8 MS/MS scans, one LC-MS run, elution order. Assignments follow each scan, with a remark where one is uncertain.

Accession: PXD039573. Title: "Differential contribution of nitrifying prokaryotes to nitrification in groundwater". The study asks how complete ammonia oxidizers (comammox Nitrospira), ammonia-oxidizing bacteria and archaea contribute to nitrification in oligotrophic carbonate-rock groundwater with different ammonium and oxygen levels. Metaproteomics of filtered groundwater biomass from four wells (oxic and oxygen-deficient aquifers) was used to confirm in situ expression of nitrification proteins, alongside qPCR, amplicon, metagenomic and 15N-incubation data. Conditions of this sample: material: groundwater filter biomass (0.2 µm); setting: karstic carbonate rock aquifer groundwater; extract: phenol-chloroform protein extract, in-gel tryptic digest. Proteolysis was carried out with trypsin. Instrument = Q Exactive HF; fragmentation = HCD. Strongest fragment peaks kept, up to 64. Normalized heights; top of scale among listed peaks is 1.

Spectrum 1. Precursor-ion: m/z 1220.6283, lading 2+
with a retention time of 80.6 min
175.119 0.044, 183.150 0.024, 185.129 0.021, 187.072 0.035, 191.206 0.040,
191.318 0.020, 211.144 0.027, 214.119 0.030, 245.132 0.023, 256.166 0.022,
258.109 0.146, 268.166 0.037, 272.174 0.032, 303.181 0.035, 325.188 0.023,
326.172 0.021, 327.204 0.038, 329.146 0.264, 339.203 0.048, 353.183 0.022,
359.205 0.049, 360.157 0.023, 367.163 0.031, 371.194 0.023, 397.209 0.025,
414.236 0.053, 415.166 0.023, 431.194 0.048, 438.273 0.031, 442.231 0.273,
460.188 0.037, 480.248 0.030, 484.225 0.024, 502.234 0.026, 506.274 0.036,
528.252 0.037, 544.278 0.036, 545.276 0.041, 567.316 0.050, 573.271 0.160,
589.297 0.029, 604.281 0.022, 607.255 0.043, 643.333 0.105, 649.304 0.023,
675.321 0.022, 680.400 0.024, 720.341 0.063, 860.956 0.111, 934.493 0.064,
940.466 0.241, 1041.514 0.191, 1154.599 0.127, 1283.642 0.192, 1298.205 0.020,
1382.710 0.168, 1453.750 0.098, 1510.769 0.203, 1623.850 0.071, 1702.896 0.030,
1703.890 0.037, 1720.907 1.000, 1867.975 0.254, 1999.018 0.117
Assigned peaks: {"y(1)": 175.119, "y(2)": 272.174, "y(3)": 359.205, "y(4)": 506.274, "y(5)": 643.333, "y(8)": 940.466, "y(9)": 1041.514, "y(10)": 1154.599, "y(11)": 1283.642, "y(12)": 1382.710, "y(13)": 1453.750, "y(14)": 1510.769, "y(15)": 1623.850, "y(16)": 1720.907, "y(16)++": 860.956, "y(17)": 1867.975, "y(17)++": 934.493, "y(18)": 1999.018, "b(2)": 187.072, "b(3)": 258.109, "b(4)": 329.146, "b(5)": 442.231, "b(6)": 573.271, "b(7)": 720.341, "y(16)-H2O": 1702.896, "y(16)-NH3": 1703.890, "a(5)": 414.236, "a(6)": 545.276, "internal PL-CO": 183.150, "internal AL": 185.129, "internal PL": 211.144, "internal AAA": 214.119, "internal LM": 245.132, "internal AAL": 256.166, "internal PLG": 268.166, "internal AAAL": 327.204, "internal PLGA": 339.203, "internal PLGAV": 438.273, "internal PLGAVE": 567.316}
Proposed sequence: DAAALMFPLGAVEITPAEHFSPR (prob. 75%)

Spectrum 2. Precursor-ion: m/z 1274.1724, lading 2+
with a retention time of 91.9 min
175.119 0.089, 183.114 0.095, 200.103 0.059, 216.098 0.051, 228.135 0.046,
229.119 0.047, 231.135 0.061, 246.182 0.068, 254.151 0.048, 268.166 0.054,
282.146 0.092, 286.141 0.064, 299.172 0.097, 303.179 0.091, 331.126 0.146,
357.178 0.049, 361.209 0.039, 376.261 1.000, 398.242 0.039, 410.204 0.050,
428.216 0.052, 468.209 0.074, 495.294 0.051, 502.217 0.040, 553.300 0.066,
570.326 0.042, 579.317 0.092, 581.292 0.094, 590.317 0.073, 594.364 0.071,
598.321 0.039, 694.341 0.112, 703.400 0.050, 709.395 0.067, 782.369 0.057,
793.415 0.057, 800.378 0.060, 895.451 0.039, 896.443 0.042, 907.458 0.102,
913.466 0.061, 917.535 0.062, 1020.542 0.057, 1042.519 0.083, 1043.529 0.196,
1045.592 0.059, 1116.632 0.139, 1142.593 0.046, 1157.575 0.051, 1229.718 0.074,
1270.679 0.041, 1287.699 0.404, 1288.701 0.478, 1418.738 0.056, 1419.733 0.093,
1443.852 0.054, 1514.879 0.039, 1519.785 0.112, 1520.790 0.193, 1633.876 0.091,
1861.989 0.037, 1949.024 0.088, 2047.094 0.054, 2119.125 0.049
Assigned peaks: {"y(2)": 246.182, "y(3)": 361.209, "y(5)": 579.317, "y(6)": 694.341, "y(7)": 793.415, "y(8)": 907.458, "y(9)": 1020.542, "y(12)": 1287.699, "y(13)": 1418.738, "y(14)": 1519.785, "b(2)": 200.103, "b(3)": 299.172, "b(4)": 428.216, "b(6)": 598.321, "b(8)": 800.378, "b(9)": 913.466, "y(12)-NH3": 1270.679, "b(3)-NH3": 282.146, "b(4)-H2O": 410.204, "b(5)-NH3": 468.209, "b(6)-NH3": 581.292, "b(8)-H2O": 782.369, "b(9)-H2O": 895.451, "b(9)-NH3": 896.443, "b(19)-H2O": 1949.024, "a(6)": 570.326, "internal PGI": 268.166, "internal VEG": 286.141, "internal AVEG": 357.178, "internal GIIN": 398.242, "internal PGIIN": 495.294, "internal PGIINV": 594.364, "y(12) iso1": 1288.701, "y(13) iso1": 1419.733, "y(14) iso1": 1520.790}
Proposed sequence: QAVEGISDLITMPGIINVDFADVK isolated at M+2 (prob. 99%)
Intensity explained: 51%
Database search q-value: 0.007

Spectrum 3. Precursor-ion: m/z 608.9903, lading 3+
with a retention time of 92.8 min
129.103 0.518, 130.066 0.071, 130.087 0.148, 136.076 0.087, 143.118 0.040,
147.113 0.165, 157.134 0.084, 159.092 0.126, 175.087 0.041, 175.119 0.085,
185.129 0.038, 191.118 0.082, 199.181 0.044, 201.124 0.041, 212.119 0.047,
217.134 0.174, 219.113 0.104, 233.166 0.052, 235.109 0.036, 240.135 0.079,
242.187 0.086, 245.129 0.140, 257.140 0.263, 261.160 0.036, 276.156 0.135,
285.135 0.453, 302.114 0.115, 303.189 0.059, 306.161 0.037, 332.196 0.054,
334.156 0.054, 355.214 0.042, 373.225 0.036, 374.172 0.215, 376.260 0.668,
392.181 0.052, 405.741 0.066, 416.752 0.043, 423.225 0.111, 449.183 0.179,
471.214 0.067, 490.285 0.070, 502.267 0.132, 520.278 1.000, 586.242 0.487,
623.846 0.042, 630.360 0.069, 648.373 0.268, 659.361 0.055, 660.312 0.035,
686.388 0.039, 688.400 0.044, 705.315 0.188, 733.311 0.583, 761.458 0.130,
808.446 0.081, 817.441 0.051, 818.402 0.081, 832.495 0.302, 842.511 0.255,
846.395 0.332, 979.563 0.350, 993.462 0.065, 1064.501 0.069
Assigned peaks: {"y(1)": 147.113, "y(2)": 276.156, "y(3)": 423.225, "y(3)++": 212.119, "y(4)": 520.278, "y(5)": 648.373, "b(2)": 285.135, "b(3)": 471.214, "b(4)": 586.242, "y(1)-H2O": 129.103, "y(1)-NH3": 130.087, "y(2)-NH3++": 130.066, "y(4)-H2O": 502.267, "y(5)-H2O": 630.360, "b(5)-H2O++": 334.156, "a(2)": 257.140, "internal FKP": 373.225, "internal PFE": 374.172, "internal FWD": 449.183, "imm. W": 159.092}
Proposed sequence: HFWDVIMVFKPFEK isolated at M+2 (prob. 99%)
Intensity explained: 47%
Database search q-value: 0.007

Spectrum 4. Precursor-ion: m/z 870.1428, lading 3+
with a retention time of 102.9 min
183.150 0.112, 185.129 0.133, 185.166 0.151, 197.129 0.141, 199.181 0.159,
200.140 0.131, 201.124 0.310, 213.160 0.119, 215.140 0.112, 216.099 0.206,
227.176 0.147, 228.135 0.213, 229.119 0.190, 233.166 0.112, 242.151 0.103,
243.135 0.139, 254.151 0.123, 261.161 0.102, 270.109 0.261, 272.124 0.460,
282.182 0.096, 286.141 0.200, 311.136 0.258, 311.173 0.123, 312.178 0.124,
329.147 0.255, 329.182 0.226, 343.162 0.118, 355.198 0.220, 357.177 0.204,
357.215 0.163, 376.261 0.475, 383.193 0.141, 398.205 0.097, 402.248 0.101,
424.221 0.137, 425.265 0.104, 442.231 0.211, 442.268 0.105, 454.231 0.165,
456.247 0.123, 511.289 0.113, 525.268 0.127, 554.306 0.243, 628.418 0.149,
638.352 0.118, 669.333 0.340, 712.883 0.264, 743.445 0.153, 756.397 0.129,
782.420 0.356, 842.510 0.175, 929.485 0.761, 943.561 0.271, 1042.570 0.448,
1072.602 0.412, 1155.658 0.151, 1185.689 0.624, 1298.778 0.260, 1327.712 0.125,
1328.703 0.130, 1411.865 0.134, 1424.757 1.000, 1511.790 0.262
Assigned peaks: {"y(2)": 312.178, "y(4)": 554.306, "y(5)": 669.333, "y(6)": 782.420, "y(7)": 929.485, "y(8)": 1042.570, "y(9)": 1155.658, "y(11)": 1327.712, "y(12)": 1424.757, "y(12)++": 712.883, "y(13)": 1511.790, "y(13)++": 756.397, "b(3)": 272.124, "b(5)": 456.247, "b(6)-H2O": 525.268, "b(7)-H2O": 638.352, "internal PGD": 270.109, "internal GDL": 286.141, "internal LTN-H2O": 311.173, "internal LTN": 329.182, "internal LSPG": 355.198, "internal GDLA": 357.177, "internal PGDI": 383.193, "internal ILTN": 442.268, "y(11) iso1": 1328.703}
Proposed sequence: VGDLASILTNLSPGDILFIDE(+14.02)VHR (prob. 55%)

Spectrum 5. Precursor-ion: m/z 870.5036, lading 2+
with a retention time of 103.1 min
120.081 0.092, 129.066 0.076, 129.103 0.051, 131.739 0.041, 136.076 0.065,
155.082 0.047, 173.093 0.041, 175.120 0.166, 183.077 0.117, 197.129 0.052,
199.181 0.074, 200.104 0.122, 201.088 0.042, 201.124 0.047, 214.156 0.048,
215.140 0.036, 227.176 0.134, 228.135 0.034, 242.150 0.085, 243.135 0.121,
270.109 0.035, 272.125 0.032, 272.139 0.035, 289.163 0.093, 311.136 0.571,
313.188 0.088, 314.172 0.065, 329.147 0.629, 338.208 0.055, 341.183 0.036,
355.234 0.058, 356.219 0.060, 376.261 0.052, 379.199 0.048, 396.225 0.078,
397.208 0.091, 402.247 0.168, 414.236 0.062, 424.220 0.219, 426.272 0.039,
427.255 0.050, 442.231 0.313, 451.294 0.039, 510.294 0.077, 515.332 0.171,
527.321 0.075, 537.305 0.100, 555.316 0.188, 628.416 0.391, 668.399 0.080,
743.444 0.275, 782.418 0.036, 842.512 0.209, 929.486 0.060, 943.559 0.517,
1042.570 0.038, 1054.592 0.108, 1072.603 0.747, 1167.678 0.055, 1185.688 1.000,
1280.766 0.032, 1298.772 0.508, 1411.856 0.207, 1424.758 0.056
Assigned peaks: none made
Proposed sequence: none found

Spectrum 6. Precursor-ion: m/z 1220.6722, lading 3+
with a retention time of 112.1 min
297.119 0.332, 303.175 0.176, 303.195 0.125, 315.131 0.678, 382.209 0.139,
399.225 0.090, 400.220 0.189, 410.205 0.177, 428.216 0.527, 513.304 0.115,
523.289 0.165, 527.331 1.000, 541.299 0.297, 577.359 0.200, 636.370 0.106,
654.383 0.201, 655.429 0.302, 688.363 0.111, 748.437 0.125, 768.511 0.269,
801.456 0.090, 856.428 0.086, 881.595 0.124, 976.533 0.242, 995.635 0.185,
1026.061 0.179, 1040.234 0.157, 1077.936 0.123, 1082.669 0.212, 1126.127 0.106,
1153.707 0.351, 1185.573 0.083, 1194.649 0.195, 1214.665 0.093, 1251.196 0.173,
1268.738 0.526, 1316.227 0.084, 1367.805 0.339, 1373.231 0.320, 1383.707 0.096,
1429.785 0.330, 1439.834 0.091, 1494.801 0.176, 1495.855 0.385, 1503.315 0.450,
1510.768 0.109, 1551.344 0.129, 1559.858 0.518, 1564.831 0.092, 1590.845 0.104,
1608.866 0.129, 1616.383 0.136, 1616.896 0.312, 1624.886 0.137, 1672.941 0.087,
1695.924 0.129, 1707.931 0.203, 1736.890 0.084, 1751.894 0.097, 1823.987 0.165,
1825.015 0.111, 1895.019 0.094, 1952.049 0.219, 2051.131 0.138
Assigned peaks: {"y(5)": 527.331, "y(6)": 655.429, "y(7)": 768.511, "y(8)": 881.595, "y(9)": 995.635, "y(10)": 1082.669, "y(11)": 1153.707, "y(11)++": 577.359, "y(12)": 1268.738, "y(13)": 1367.805, "y(15)": 1495.855, "y(15)++": 748.437, "y(16)": 1624.886, "y(17)": 1695.924, "y(19)": 1823.987, "y(20)": 1895.019, "y(21)": 1952.049, "y(21)++": 976.533, "y(22)": 2051.131, "y(22)++": 1026.061, "y(24)++": 1126.127, "y(25)++": 1194.649, "y(26)++": 1251.196, "y(28)++": 1373.231, "y(29)++": 1429.785, "y(30)++": 1503.315, "y(31)++": 1559.858, "y(32)++": 1616.383, "y(33)++": 1672.941, "b(3)": 315.131, "b(4)": 428.216, "b(5)": 541.299, "b(6)": 654.383, "b(7)": 801.456, "b(14)": 1608.866, "b(15)": 1707.931, "y(30)-NH3++": 1494.801, "y(31)-NH3++": 1551.344, "b(3)-H2O": 297.119, "b(4)-H2O": 410.205, "b(5)-H2O": 523.289, "b(6)-H2O": 636.370, "b(14)-H2O": 1590.845, "a(4)": 400.220, "a(5)": 513.304, "precursor-NH3+++": 1214.665, "y(32)++ iso1": 1616.896}
Proposed sequence: EGQIILFIDELHTVVGAGAAEGAVDASNLLKPALAR isolated at M+1 (prob. 99%)
Intensity explained: 86%
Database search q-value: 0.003

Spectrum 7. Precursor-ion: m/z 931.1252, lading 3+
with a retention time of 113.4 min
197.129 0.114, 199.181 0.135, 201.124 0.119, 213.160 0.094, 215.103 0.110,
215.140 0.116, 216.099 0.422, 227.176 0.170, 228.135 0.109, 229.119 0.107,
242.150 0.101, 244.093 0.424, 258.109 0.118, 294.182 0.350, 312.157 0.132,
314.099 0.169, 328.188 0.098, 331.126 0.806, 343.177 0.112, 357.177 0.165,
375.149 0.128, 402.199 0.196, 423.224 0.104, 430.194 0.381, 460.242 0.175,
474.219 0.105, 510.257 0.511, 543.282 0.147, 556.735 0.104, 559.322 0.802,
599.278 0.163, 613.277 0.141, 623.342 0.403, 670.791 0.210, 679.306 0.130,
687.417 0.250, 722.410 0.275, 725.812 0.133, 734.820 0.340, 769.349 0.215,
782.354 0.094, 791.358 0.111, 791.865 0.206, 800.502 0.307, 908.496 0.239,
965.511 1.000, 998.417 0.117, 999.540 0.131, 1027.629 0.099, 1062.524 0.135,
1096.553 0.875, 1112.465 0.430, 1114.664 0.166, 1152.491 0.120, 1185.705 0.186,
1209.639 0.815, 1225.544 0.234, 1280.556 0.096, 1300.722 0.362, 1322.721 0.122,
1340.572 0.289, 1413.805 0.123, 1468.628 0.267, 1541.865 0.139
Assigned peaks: {"y(2)": 294.182, "y(3)": 423.224, "y(4)": 510.257, "y(5)": 623.342, "y(6)": 722.410, "y(7)": 908.496, "y(8)": 965.511, "y(9)": 1096.553, "y(10)": 1209.639, "y(11)": 1322.721, "b(8)": 769.349, "b(11)": 998.417, "b(12)": 1112.465, "b(12)++": 556.735, "b(13)": 1225.544, "b(13)++": 613.277, "b(14)": 1340.572, "b(14)++": 670.791, "b(15)": 1468.628, "b(15)++": 734.820, "b(16)++": 791.358, "b(15)-H2O++": 725.812, "b(16)-H2O++": 782.354, "internal II-CO": 199.181, "internal IS": 201.124, "internal VI": 213.160, "internal TGG": 216.099, "internal II": 227.176, "internal NI": 228.135, "internal ID": 229.119, "internal QI": 242.150, "internal DQ": 244.093, "internal TGGD": 331.126, "internal GWV": 343.177, "internal IDQ": 357.177, "internal MGW": 375.149, "internal MGWV": 474.219, "b(16)++ iso1": 791.865}
Proposed sequence: STGGDTHLGGDNIDQIIMGWVISEFK isolated at M+1 (prob. 99%)
Intensity explained: 68%
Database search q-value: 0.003

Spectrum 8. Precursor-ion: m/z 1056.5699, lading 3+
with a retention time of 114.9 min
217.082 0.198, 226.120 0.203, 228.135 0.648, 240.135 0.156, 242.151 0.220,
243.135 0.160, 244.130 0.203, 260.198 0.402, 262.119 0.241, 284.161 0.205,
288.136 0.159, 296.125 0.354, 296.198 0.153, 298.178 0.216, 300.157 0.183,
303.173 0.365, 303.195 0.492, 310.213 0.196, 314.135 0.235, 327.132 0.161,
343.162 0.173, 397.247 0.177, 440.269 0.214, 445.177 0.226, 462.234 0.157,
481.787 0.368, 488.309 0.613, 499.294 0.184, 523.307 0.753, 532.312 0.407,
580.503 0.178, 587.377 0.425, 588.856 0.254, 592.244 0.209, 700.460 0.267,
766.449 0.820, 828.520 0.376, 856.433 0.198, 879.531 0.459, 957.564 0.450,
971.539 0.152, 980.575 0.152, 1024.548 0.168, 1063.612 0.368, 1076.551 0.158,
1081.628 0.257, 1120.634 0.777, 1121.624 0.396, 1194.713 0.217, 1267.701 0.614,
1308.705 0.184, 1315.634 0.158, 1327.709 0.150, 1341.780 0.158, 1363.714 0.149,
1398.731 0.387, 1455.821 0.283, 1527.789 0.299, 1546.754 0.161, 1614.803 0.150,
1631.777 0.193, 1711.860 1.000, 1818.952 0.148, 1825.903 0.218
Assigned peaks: {"y(2)": 260.198, "y(4)": 488.309, "y(5)": 587.377, "y(6)": 700.460, "y(7)": 828.520, "y(8)": 957.564, "y(9)": 1120.634, "y(10)": 1267.701, "y(11)": 1398.731, "y(12)": 1527.789, "b(2)": 228.135, "b(3)": 343.162}
Proposed sequence: NLDKPIIITTLFN(+0.98)PGEMFYEQIVDILK isolated at M+2 (prob. 85%) / NLDKPIIITTLFNPGEMFYEQIVDILK isolated at M+3 (prob. 5%)
The extra dalton could be deamidation or an isotope peak.
Intensity explained: 29%